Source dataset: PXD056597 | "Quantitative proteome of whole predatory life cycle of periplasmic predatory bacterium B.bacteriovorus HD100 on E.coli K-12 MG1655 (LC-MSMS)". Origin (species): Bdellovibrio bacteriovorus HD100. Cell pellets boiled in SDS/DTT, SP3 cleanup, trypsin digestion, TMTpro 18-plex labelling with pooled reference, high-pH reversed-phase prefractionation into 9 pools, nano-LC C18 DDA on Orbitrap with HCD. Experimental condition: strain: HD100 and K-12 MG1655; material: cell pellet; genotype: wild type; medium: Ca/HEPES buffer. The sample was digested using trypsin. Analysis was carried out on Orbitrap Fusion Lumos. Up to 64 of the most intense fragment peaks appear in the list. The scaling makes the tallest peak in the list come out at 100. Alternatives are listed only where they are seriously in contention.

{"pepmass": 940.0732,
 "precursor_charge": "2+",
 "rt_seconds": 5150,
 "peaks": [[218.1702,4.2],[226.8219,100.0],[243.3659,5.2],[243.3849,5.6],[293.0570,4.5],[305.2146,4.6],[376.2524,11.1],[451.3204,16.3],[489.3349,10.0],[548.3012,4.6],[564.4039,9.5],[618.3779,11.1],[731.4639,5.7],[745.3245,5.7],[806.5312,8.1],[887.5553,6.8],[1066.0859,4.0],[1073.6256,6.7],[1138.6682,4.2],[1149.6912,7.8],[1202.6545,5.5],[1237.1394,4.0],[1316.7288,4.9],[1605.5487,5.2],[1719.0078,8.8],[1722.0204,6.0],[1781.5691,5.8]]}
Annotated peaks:
305.2146,whole tag
376.2524,b1
451.3204,y1
489.3349,b2
564.4039,y2
618.3779,b3
731.4639,b4
806.5312,y4
887.5553,b6
1073.6256,b8
1202.6545,b9
Leading candidate: [TMTpro]-AIELGVADEILK[TMTpro]
Assignment confidence: 0.99
Could also be: none
Formula: C73[13C]14H149N15[15N]4O25; Theoretical neutral mass: 1878.1323 Da; Mass error: -0.2 ppm; Matched intensity: 35%; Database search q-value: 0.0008; Protein match: Probable chemoreceptor glutamine deamidase CheD (cheD, A0A162H134); Species: Bdellovibrio bacteriovorus; Precursor neutral mass: 1878.132 Da